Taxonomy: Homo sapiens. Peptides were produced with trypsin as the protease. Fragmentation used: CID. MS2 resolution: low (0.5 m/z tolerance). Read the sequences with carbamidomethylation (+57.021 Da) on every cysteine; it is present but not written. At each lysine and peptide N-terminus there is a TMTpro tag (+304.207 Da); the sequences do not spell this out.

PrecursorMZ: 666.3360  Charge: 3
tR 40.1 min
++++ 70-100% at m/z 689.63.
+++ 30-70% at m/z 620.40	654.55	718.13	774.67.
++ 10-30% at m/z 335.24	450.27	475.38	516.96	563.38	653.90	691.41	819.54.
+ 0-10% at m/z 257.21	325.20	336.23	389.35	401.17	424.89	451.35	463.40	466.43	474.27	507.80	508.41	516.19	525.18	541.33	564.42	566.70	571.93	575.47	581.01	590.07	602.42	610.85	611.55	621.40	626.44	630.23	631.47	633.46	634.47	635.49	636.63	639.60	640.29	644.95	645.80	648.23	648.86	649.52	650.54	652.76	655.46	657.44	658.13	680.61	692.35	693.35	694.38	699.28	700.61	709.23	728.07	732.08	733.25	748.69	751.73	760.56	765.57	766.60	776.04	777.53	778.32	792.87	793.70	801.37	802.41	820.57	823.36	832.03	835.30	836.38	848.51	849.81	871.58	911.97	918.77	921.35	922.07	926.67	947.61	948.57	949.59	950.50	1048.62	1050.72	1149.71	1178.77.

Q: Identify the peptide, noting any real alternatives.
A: SAWQATTQQAGLDCR
Reliability: 99%
Competing matches: none found

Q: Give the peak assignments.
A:
y2 +CR 335.24
y3 +D 450.27
y4 +L 563.38
y5 +G 620.40
y6 +A 691.41
y7 +Q 819.54
y8 +Q 947.61
y8^2 474.27
y9 +T 1048.62
y10 +T 1149.71
y11^2 +A 610.85
b2 +SA 463.40
b3 +W 649.52
b4 +Q 777.53
b5 +A 848.51
b5^2 424.89
b6 +T 949.59
b6^2 475.38
b7 +T 1050.72
b8 +Q 1178.77
b9^2 +Q 653.90
b10^2 +A 689.63
b11^2 +G 718.13
b12^2 +L 774.67
b7-18^2 516.96
b9-18^2 644.95
y3 isotope 451.35
y4 isotope 564.42
b3 isotope 650.54
y6 isotope 692.35
y8 isotope 948.57
b6 isotope 950.50

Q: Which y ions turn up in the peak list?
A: y2, y3, y4, y5, y6, y7, y8, y9, y10 and y11.